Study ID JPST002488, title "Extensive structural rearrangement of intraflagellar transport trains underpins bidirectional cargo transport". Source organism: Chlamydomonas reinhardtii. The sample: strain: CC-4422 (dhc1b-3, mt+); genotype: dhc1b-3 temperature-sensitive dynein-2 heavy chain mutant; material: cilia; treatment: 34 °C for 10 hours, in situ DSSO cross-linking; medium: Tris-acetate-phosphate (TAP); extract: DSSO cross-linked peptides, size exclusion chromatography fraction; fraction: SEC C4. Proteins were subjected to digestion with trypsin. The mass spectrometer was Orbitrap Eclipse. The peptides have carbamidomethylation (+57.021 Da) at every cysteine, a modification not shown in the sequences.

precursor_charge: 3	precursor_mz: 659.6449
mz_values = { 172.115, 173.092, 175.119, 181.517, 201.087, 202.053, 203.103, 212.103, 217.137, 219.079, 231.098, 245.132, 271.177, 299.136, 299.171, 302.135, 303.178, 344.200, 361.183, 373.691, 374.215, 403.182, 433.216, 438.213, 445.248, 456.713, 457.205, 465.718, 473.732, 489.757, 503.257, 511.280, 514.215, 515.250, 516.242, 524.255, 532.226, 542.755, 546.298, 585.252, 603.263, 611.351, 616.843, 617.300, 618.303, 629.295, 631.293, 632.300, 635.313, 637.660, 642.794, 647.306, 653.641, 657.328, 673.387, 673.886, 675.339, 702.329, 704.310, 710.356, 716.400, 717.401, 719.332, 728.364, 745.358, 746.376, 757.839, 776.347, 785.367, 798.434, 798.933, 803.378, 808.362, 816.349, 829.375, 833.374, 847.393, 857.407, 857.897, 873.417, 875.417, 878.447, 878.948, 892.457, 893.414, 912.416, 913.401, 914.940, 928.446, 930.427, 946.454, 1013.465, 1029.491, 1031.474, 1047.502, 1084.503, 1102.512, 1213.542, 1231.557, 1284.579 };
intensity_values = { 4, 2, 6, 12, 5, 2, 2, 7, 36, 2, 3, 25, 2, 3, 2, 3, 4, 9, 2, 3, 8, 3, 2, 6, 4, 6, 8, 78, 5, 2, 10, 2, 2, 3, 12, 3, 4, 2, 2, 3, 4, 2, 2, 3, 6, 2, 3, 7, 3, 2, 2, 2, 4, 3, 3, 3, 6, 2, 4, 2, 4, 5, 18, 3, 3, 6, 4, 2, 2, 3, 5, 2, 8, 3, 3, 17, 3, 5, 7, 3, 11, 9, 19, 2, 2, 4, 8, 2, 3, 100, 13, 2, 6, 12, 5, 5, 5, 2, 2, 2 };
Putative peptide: MLVTTEAEATPNSEEAQR - 99%
Chemical formula: C80H133N23O33S | Monoisotopic mass: 1975.9157 Da | Cleavages seen: 16 of 17 | Species: Chlamydomonas reinhardtii | Observed mass: 1975.913 Da
Peaks accounted for: 173.092 (int. AT) | 175.119 (y1) | 201.087 (int. EA) | 203.103 (int. TT) | 212.103 (int. PN) | 217.137 (a2) | 231.098 (int. TE) | 245.132 (b2) | 299.136 (int. PNS) | 302.135 (int. TEA) | 303.178 (y2) | 344.200 (b3) | 374.215 (y3) | 403.182 (int. TTEA) | 445.248 (b4) | 456.713 (y8-H2O 2+) | 457.205 (y8-NH3 2+) | 465.718 (y8 2+) | 503.257 (y4) | 516.242 (y9 2+) | 542.755 (y10-H2O 2+) | 546.298 (b5) | 632.300 (y5) | 642.794 (y12-H2O 2+) | 653.641 (parent-H2O 3+) | 657.328 (b6-H2O) | 675.339 (b6) | 719.332 (y6) | 728.364 (b7-H2O) | 746.376 (b7) | 757.839 (y14-H2O 2+) | 808.362 (y15-H2O 2+) | 816.349 (y7-NH3) | 833.374 (y7) | 857.407 (b8-H2O) | 857.897 (y16-H2O 2+) | 875.417 (b8) | 912.416 (y8-H2O) | 913.401 (y8-NH3) | 914.940 (y17-NH3 2+) | 928.446 (b9-H2O) | 930.427 (y8) | 946.454 (b9) | 1013.465 (y9-H2O) | 1029.491 (b10-H2O) | 1031.474 (y9) | 1047.502 (b10) | 1084.503 (y10-H2O) | 1102.512 (y10) | 1213.542 (y11-H2O) | 1231.557 (y11) | 1284.579 (y12-H2O)
Likely also present: VGAAVAAAYAEQQQQQGER (3+, m/z 658.99): 299.171 (b4) | 361.183 (y3) | 611.351 (b8) | 617.300 (y5) | 745.358 (y6) | 873.417 (y7)